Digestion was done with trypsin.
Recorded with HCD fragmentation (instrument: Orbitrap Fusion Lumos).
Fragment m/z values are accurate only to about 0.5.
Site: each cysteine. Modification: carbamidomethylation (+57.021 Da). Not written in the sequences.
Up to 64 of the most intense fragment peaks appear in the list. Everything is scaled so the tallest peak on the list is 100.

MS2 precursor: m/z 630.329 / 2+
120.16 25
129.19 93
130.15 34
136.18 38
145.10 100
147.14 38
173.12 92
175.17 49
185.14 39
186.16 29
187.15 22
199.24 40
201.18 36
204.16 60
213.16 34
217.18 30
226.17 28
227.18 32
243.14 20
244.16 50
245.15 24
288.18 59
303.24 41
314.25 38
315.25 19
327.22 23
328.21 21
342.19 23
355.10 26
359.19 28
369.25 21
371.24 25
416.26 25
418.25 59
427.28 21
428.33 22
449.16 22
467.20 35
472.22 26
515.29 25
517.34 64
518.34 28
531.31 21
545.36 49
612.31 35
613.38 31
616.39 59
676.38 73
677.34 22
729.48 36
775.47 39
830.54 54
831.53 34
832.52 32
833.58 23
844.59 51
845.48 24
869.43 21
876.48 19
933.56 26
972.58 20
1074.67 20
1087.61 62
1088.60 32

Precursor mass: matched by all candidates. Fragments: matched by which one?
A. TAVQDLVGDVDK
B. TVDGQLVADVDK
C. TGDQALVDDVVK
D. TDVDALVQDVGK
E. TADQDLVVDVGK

E

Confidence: 99%
Annotated peaks: {"129.19": "y1-H2O", "145.10": "a2", "147.14": "y1", "173.12": "b2", "204.16": "y2", "288.18": "b3", "303.24": "y3", "416.26": "b4", "418.25": "y4", "517.34": "y5", "518.34": "y5 13C", "531.31": "b5", "616.39": "y6", "729.48": "y7", "844.59": "y8", "845.48": "y8 13C", "972.58": "y9", "1087.61": "y10", "1088.60": "y10 13C"}